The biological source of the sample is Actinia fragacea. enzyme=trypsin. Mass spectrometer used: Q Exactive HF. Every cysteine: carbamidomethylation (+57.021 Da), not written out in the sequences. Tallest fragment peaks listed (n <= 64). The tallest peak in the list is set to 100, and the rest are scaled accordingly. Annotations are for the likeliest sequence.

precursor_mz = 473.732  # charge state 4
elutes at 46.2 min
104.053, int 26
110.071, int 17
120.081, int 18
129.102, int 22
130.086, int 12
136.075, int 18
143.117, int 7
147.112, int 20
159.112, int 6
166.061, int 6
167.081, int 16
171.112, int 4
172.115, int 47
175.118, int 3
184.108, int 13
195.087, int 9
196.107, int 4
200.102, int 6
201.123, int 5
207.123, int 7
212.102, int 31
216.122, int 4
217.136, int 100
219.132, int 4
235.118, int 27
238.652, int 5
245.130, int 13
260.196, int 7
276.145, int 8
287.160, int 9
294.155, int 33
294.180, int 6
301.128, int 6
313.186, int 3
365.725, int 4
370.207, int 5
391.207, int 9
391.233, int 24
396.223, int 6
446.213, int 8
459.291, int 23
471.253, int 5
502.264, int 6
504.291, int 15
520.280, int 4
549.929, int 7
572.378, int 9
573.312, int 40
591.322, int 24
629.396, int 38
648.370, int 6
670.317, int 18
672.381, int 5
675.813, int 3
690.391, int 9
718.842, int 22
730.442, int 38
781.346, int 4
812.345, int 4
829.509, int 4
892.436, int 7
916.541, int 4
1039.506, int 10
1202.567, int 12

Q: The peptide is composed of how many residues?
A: Residues: 15.

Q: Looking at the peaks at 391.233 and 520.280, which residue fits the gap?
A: Gap of 129.047 observed, consistent with residue mass 129.043 for glutamate (E).

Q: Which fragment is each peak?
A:
mz,ion
147.11,y(1) +K
294.18,y(2) +F
391.23,y(3) +P
520.28,y(4) +E
648.37,y(5) +K
892.44,y(7) +ED
1039.51,y(8) +F
1202.57,y(9) +Y
670.32,y(10)++ +H
718.84,y(11)++ +P
549.93,y(13)+++ +PN
245.13,b(2) +MI
129.10,y(1)-H2O
130.09,y(1)-NH3
502.26,y(4)-H2O
217.14,a(2)
446.21,internal PNPH
104.05,imm. M
110.07,imm. H
120.08,imm. F
136.08,imm. Y

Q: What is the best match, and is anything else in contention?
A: MIPNPHYFEDKEPFK (prob. 99%)